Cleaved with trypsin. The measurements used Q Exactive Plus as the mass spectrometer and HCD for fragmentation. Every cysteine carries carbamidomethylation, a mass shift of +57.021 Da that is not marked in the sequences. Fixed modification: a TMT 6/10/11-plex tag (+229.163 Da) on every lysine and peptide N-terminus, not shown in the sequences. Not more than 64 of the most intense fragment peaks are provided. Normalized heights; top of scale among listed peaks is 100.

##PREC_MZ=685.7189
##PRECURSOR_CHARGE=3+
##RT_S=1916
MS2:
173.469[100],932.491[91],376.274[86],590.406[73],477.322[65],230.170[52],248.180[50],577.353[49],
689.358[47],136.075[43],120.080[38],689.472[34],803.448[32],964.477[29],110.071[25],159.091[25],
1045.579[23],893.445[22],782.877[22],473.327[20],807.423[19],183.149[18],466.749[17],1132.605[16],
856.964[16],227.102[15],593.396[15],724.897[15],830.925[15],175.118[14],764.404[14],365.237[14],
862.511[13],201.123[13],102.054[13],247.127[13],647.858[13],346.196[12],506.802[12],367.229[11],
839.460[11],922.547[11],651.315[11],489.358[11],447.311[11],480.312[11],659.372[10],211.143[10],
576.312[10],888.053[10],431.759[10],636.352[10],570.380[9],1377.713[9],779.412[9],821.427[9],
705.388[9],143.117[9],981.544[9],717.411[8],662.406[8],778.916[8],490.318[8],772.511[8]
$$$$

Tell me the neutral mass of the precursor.
2054.135 Da; that is (m/z − 1.00728) times 3.

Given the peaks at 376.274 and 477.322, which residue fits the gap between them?
The gap is 101.048, which matches threonine (T), residue mass 101.048.

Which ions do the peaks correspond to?
376.274 y1
477.322 y2
590.406 y3
689.472 y4
576.312 y13+++
577.353 b3
803.448 b5
932.491 b6
1045.579 b7
1132.605 b8
772.511 y5-CH4SO
102.054 imm(E)
120.080 imm(F)
230.170 tag ion

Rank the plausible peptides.
VFTPEEISSM[Oxidation]VLTK (confidence 99%)